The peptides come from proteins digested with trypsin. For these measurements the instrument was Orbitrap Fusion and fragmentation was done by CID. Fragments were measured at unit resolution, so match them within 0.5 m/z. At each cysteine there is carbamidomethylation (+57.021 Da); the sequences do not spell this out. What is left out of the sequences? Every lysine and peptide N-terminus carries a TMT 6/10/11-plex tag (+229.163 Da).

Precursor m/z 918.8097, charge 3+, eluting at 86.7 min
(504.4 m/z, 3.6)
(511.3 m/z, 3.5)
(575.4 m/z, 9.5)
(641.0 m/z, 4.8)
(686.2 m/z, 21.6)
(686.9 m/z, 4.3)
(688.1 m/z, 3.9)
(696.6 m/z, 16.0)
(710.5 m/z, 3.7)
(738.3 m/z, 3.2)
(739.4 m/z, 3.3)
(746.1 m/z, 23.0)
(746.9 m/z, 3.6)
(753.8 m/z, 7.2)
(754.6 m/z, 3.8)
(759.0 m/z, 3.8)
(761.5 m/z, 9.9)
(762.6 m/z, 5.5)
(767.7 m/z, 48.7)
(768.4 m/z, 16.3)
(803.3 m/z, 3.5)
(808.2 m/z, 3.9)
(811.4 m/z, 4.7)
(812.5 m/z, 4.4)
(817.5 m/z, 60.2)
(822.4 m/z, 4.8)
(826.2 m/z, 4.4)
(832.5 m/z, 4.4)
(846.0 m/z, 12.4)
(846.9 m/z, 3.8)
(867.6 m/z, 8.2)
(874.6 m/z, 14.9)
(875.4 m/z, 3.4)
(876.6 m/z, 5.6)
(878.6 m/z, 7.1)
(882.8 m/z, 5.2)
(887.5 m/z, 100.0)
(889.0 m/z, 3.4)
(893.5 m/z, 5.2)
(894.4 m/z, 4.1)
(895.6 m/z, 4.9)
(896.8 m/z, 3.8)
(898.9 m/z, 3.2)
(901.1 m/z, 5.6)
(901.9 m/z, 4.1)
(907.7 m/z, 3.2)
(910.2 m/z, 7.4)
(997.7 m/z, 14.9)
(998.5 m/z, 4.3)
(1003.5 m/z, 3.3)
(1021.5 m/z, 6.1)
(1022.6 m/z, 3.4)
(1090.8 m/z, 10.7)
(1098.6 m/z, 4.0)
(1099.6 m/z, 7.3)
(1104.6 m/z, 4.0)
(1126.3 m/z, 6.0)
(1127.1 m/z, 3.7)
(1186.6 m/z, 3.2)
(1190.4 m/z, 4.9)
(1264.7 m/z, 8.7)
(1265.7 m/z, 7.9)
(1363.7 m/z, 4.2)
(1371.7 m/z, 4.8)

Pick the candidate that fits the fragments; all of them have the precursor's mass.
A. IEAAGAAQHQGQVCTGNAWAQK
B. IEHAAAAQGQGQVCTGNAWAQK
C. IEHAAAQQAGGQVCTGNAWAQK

Answer: B
The b and y ions that match come to 17 for A, 21 for B and 18 for C.

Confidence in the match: firm, 99%
Matched peaks:
ion	m/z
b13 2+	746.1
b12 2+	696.6
b18 2+	997.7
b19 2+	1090.8
y4	761.5
y3	575.4
y9	1264.7
y14 2+ or b15-H2O 2+	867.6
y9 M+1	1265.7
b8	1021.5
b20 2+	1126.3
y4 M+1	762.6
b7	893.5
b6	822.4
b14 2+	826.2
y5	832.5
y10	1363.7
y8	1104.6
y2	504.4
b8 M+1	1022.6